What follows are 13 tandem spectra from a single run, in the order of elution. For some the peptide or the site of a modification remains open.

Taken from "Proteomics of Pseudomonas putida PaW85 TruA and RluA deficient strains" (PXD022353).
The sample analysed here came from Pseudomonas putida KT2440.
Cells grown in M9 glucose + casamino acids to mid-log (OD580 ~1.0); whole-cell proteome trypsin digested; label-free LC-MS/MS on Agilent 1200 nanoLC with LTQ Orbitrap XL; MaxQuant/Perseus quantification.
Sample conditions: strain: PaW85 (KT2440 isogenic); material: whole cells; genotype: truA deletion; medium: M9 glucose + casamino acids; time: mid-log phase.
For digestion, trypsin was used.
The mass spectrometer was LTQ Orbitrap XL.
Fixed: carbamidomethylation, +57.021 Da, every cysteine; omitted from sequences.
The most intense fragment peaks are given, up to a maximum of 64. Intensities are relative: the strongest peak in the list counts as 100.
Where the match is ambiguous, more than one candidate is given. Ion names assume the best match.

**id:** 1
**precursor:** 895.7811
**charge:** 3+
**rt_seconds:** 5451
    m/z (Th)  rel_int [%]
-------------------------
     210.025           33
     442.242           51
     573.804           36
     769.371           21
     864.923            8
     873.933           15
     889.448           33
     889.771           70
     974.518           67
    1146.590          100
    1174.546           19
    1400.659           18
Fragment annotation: 1146.590 y10 | 573.804 y10^2+ | 442.242 b4 | 1400.659 b12 | 769.371 b13^2+ +H | 889.448 p-NH3^3+
Peptide candidates:
- RVADQALMCVQQHPVHSHLVSDR isolated at M+2, 60%

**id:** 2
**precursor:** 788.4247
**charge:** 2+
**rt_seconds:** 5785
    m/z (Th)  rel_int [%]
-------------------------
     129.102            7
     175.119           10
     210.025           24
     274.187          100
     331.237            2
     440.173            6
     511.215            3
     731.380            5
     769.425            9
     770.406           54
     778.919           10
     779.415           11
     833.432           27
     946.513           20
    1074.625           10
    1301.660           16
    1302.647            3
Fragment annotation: 175.119 y1 +R | 274.187 y2 +V | 833.432 y7 | 946.513 y8 +I | 1074.625 y9 +K | 731.380 y13^2+ | 1301.660 b12 | 778.919 p-H2O^2+ | 779.415 p-NH3^2+
Peptide candidates:
- LSNGEKIETITDVR isolated at M+1, 90%
PTMs: none
Theoretical neutral mass: 1573.8312 Da
From protein: UPF0313 protein PP_4872 (PP_4872, Q88DF3)
Species: Pseudomonas putida

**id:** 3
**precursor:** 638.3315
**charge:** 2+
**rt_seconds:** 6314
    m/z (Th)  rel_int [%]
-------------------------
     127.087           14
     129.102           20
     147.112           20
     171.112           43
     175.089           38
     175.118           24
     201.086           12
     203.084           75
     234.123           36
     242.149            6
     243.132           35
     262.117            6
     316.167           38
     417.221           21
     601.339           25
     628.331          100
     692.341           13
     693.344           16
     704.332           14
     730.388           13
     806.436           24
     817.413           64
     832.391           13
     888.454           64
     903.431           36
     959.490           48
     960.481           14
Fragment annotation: 175.118 y1 +R | 417.221 y4 +ANG | 601.339 y6 +AI | 730.388 y7 +E | 817.413 y8 +S | 888.454 y9 +A | 959.490 y10 +A | 203.084 b2 +AM | 316.167 b3 +L | 175.089 a2 | 201.086 int EA
Peptide candidates:
- AMLAASEAIANGR isolated at M+1, 99%
PTMs: none
Theoretical neutral mass: 1273.6449 Da
From protein: N-carbamoyl-beta-alanine amidohydrolase/allantoine amidohydrolase 2 (hyuC, Q88FQ3)
Species: Pseudomonas putida

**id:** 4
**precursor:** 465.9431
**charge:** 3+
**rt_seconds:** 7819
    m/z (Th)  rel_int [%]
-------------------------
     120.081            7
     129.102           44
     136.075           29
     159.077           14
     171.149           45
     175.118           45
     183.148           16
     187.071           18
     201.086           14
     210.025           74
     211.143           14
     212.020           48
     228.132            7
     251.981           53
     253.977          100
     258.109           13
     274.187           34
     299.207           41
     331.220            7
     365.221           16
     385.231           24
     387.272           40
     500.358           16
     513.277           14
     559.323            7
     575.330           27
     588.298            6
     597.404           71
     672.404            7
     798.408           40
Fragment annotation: 175.118 y1 +R | 274.187 y2 +V | 387.272 y3 +L | 500.358 y4 +L | 597.404 y5 +P | 299.207 y5^2+ | 385.231 y7^2+ +GD | 513.277 b4 | 798.408 b7 +LGD
Peptide candidates:
- LRDQLGDPLLVR isolated at M+1, 99%
PTMs: none
Theoretical neutral mass: 1393.8041 Da
From protein: Transcriptional regulator, LysR family (PP_2046, Q88L89)
Species: Pseudomonas putida

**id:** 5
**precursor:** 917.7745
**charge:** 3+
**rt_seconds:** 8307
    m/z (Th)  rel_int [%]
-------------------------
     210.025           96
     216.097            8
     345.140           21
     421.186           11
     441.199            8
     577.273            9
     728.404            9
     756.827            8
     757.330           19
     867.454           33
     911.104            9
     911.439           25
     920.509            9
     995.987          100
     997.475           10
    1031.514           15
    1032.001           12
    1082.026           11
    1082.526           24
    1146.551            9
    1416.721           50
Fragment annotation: 421.186 y3 +CNK | 577.273 y5 +GV | 995.987 y18^2+ | 1031.514 y19^2+ +A | 1082.026 y20^2+ +T | 1146.551 y21^2+ +E | 216.097 b2 +QS | 345.140 b3 +E | 441.199 b4-NH3 | 911.104 p-H2O^3+ | 911.439 p-NH3^3+ | 1082.526 y20^2+ 13C
Peptide candidates:
- QSEIETAPNVGNEESAKFIQGVCNK isolated at M+2, 90%
PTMs: only the fixed ones
Theoretical neutral mass: 2748.3025 Da
From protein: Chemotaxis protein CheW (PP_4332, Q88EX0)
Species: Pseudomonas putida

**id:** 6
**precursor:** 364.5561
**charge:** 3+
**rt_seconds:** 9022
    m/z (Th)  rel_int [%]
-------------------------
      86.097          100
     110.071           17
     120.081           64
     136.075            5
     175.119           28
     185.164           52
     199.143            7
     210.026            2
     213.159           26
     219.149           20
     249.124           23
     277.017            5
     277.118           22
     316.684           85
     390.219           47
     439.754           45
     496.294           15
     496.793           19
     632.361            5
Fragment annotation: 175.119 y1 +R | 632.361 y5 | 316.684 y5^2+ | 390.219 y6^2+ +F | 439.754 y7^2+ +V | 496.294 y8^2+ +L | 213.159 b2 +VL | 185.164 a2 | 86.097 Imm-L/I | 120.081 Imm-F | 496.793 y8^2+ 13C
Peptide candidates:
- VLVFPFGRR isolated at M+1, 70%
- VIVFPFGRR isolated at M+1, 25%

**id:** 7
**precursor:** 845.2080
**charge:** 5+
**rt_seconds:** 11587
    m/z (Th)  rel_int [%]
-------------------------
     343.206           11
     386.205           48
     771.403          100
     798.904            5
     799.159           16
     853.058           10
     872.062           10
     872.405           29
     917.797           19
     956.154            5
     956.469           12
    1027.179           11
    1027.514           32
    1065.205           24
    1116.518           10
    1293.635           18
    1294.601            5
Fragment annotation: 343.206 y3 +PAR | 771.403 y7 | 386.205 y7^2+ | 1116.518 y19^2+ | 853.058 y22^3+ +PEV | 872.062 y23^3+ +G | 1293.635 b11
Peptide candidates:
- IEQFFTHIGYGIAEGPEVEDDYHNFEALNIPGHHPAR isolated at M+2, 60%

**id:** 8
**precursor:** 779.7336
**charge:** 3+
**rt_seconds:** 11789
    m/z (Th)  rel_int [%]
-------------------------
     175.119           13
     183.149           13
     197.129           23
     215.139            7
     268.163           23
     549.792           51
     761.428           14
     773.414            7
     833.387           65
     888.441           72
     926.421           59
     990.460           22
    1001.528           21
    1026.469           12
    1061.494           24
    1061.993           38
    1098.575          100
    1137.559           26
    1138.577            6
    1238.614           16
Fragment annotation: 175.119 y1 +R | 773.414 y6 | 888.441 y7 +D | 1001.528 y8 +L | 1098.575 y9 +P | 549.792 y9^2+ | 761.428 b7 | 1137.559 b11 | 1238.614 b12 +T
Peptide candidates:
- YRLGAVTFGGDTPLDEDLLQR isolated at M+1, 90%
PTMs: none
Theoretical neutral mass: 2335.1808 Da
From protein: Translocation and assembly module subunit TamA (PP_2892, Q88IV7)
Species: Pseudomonas putida

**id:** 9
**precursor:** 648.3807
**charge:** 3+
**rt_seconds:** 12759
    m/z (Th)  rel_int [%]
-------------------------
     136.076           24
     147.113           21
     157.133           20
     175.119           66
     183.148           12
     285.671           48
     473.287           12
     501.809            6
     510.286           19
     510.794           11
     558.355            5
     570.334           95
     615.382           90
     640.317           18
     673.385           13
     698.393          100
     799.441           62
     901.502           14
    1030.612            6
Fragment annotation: 175.119 y1 +R | 473.287 y4 +INA | 570.334 y5 +P | 285.671 y5^2+ | 698.393 y7 +GA | 799.441 y8 +T | 1030.612 b10 | 183.148 a2
Peptide candidates:
- LPGKLGLFFGLTGAPINAR isolated at M+1, 90%
PTMs: none
Theoretical neutral mass: 1941.1200 Da
From protein: 3-hydroxyisobutyryl-CoA hydrolase (PP_1412, Q88N06)
Species: Pseudomonas putida

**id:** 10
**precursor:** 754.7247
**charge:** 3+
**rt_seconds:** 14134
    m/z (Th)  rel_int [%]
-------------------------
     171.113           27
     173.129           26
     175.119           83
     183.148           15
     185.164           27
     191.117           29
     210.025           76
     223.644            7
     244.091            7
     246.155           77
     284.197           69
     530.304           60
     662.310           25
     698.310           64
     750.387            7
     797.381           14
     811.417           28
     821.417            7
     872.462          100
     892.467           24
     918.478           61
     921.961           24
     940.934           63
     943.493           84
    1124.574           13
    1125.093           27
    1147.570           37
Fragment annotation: 175.119 y1 +R | 246.155 y2 +A | 530.304 y5 +GQV | 943.493 y9 | 1147.570 y11 +GF | 662.310 b5 | 171.113 int LG
Peptide candidates:
- YQQELPLIQ[Deamidated]GFADNLGQVAR isolated at M+1, 60%
- YQQELPLIQGFADNLGQVAR isolated at M+2, 25%
From protein: PhoD-like phosphatase (PP_2167, Q88KX2)
Species: Pseudomonas putida

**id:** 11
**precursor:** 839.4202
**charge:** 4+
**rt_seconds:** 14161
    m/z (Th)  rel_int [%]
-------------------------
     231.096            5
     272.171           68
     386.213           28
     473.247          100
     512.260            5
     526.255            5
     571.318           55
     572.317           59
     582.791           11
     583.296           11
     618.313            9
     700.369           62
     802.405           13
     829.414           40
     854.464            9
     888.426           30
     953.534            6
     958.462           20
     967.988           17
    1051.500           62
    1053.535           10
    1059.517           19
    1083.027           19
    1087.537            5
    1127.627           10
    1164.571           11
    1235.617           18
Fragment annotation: 272.171 y2 +PR | 386.213 y3 +N | 473.247 y4 +S | 572.317 y5 +V | 700.369 y6 +Q | 829.414 y7 +E | 958.462 y8 +E | 1059.517 y9 +T | 512.260 b5 | 583.296 b6 +A | 888.426 b9 +AYA | 1051.500 b10 +Y | 526.255 b10^2+ | 1164.571 b11 +L | 582.791 b11^2+ | 1235.617 b12 +A | 618.313 b12^2+ | 231.096 int TE
Peptide candidates:
- FVGHAAAYAYLAMQDAIKDSGLTEEQVSNPR isolated at M+2, 55%
- FVGHAAAYAYLAM[Oxidation]QDAIKDAGLTEEQVSNPR isolated at M+2, 35%

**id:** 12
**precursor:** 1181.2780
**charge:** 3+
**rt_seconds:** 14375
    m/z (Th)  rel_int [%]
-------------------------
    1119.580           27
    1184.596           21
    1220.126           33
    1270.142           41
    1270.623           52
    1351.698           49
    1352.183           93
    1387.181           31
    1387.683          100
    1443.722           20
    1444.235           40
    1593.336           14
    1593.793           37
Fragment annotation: 1184.596 y20^2+ | 1220.126 y21^2+ +A | 1270.623 y22^2+ +T | 1352.183 y23^2+ +Y | 1387.683 y24^2+ +A | 1444.235 y25^2+ +L | 1593.793 y28^2+ +NGQ
Peptide candidates:
- LLQNGQLAYTAEPVN[Deamidated]EIYRPSIDVFFESVAR isolated at M+1, 25%
- LLQN[Deamidated]GQLAYTAEPVNEIYRPSIDVFFESVAR isolated at M+1, 15%
- LLQNGQLAYTAEPVNEIYRPSIDVFFESVAR isolated at M+2, 10%
- LIQNGQLAYTAEPVNEIYRPSIDVFFESVAR isolated at M+2, 5%

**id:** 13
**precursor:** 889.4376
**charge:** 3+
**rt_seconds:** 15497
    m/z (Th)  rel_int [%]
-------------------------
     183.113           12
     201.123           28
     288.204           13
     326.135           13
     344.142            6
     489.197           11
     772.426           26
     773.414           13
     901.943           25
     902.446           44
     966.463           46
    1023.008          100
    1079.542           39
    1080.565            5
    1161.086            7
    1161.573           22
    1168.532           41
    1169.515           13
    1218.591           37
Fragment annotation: 901.943 y14^2+ | 966.463 y15^2+ +E | 1023.008 y16^2+ +L | 1079.542 y17^2+ +L | 1161.086 y18^2+ +Y | 1218.591 y19^2+ +D | 344.142 b3 +EVD | 326.135 b3-H2O | 489.197 b4-H2O | 201.123 a2 | 902.446 y14^2+ 13C
Peptide candidates:
- EVDYLLEEEWAEQTADIIWRR isolated at M+2, 90%
PTMs: none
Theoretical neutral mass: 2663.2867 Da
From protein: Glycerol-3-phosphate dehydrogenase (glpD, Q88NY0)
Species: Pseudomonas putida